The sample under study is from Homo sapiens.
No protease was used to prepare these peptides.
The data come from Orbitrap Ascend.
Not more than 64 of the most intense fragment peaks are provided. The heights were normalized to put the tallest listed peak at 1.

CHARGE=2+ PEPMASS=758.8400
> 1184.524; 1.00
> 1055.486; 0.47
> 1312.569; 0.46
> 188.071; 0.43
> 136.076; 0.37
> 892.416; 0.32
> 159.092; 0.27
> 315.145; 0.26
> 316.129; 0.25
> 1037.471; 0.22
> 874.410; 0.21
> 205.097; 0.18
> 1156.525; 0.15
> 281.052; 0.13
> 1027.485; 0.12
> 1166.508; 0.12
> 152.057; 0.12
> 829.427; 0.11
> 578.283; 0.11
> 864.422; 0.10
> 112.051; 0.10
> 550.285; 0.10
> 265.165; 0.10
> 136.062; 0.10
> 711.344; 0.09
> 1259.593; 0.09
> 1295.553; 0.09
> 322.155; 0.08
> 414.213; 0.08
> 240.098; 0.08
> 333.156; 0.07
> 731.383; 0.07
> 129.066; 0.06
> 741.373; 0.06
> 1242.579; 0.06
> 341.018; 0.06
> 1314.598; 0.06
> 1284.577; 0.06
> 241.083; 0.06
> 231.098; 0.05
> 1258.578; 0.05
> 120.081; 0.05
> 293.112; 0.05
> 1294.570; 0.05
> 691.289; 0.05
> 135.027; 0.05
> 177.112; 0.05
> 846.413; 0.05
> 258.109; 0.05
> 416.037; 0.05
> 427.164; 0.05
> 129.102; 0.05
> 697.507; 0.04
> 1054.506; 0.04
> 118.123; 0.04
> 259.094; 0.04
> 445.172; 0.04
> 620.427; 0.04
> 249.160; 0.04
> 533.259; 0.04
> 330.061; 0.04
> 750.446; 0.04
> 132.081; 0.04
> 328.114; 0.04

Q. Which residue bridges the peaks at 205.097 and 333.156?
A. Between the peaks lies a gap of 128.059, matching glutamine (Q), for which the residue mass is 128.059.

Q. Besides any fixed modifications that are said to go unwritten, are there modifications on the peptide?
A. Modifications to report: none.

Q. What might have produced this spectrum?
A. EESLRNYYEQW - 99%

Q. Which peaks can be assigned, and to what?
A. 1184.524 b9, 1055.486 b8, 1312.569 b10, 136.076 immonium Y, 892.416 b7, 159.092 immonium W, 315.145 y2-H2O, 316.129 y2-NH3, 1037.471 b8-H2O, 874.410 b7-H2O, 205.097 y1, 1156.525 a9, 1027.485 a8, 1166.508 b9-H2O, 864.422 a7, 711.344 b6-H2O, 1295.553 b10-NH3, 240.098 internal-EQ-H2O, 333.156 y2, 241.083 b2-H2O, 231.098 a2, 1258.578 y9, 293.112 internal-YE, 1294.570 b10-H2O, 258.109 internal-EQ, 259.094 b2, 445.172 y3-NH3, 328.114 b3-H2O